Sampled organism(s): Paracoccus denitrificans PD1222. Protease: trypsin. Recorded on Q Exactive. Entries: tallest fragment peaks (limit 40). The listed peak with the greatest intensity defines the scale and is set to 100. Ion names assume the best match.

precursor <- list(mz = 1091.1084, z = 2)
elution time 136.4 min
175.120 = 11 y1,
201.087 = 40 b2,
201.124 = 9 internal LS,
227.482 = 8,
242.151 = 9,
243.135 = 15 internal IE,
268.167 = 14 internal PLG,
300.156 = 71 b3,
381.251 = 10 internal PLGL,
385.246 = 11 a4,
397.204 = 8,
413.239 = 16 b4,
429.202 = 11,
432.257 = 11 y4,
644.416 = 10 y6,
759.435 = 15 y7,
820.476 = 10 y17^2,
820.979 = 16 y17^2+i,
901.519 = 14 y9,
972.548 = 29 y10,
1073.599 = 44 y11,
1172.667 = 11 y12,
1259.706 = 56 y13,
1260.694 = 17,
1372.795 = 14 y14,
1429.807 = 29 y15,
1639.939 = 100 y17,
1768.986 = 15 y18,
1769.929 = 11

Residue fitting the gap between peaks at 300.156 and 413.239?
The residue mass of leucine or isoleucine (L/I) is 113.084, which matches the gap of 113.083.

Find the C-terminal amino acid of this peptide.
R, that is, arginine.

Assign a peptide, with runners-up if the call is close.
AEVIEPLGLSVTAAADVLGVTR
Reliability: high

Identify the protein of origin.
Plasmid maintenance system antidote protein, XRE family (Pden_1963, A1B3G1), residues 18 to 39.